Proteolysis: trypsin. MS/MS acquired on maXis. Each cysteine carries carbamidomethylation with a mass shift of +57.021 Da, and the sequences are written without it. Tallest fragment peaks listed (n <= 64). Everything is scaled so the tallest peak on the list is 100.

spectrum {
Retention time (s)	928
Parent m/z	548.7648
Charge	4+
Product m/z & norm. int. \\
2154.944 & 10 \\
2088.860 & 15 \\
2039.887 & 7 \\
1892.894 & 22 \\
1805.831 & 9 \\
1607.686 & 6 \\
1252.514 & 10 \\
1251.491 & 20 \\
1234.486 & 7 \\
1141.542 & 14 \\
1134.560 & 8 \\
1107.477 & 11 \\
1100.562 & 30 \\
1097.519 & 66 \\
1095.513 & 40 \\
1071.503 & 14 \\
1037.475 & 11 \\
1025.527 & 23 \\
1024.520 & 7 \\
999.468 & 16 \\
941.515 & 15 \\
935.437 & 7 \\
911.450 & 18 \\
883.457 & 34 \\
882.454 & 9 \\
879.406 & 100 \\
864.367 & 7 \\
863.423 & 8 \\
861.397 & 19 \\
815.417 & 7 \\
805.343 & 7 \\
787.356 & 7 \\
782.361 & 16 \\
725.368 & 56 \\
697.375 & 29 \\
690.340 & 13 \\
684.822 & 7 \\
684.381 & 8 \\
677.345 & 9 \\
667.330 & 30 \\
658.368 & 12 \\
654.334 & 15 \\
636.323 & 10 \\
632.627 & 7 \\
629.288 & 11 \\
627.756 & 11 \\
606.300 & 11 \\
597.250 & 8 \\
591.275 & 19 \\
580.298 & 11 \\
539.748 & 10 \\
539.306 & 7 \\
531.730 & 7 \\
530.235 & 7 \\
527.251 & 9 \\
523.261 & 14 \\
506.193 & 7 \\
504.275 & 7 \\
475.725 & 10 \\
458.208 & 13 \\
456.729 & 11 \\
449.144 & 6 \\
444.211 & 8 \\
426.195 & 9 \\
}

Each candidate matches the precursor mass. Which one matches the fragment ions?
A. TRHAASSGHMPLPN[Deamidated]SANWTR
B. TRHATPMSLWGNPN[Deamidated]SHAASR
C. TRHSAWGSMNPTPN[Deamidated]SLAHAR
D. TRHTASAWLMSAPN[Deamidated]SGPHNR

D, TRHTASAWLMSAPN[Deamidated]SGPHNR. A count of matched b and y ions gives 0 for A, 1 for B, 0 for C and 10 for D.

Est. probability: 0.98
Identified fragments: 475.725 y9(2+); 580.298 y5; 636.323 b6-H2O; 654.334 b6; 667.330 y6; 697.375 a7; 725.368 b7; 782.361 y7; 861.397 y8-H2O; 879.406 y8; 883.457 a8; 911.450 b8; 1024.520 b9; 1037.475 y10